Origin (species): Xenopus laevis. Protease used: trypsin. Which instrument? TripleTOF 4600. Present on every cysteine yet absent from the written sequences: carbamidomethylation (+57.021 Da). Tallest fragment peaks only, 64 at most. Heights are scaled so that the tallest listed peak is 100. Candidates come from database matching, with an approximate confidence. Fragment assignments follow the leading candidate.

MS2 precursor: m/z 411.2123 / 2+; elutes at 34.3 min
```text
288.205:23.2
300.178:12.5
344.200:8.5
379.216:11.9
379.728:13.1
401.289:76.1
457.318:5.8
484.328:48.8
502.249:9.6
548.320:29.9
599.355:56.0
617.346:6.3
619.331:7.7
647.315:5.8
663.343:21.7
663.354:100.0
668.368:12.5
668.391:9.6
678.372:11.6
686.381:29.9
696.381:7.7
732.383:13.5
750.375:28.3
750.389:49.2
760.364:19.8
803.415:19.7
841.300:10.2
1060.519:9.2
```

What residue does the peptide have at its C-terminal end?
That is arginine (R).

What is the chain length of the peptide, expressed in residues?
It has 7 residues.

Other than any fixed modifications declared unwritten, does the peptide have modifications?
Reportable modification: yes; oxidation on M4.

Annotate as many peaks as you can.
y5+: 663.354
y3+: 401.289
y5-CH4SO+: 599.355
y4-CH4SO+: 484.328
y4+: 548.320
y6+: 750.375
y2+: 288.205
y6-H2O+: 732.383
precursor-CH4SO++: 379.216
b6+: 647.315

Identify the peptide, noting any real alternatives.
ASDM(ox)LIR 0.99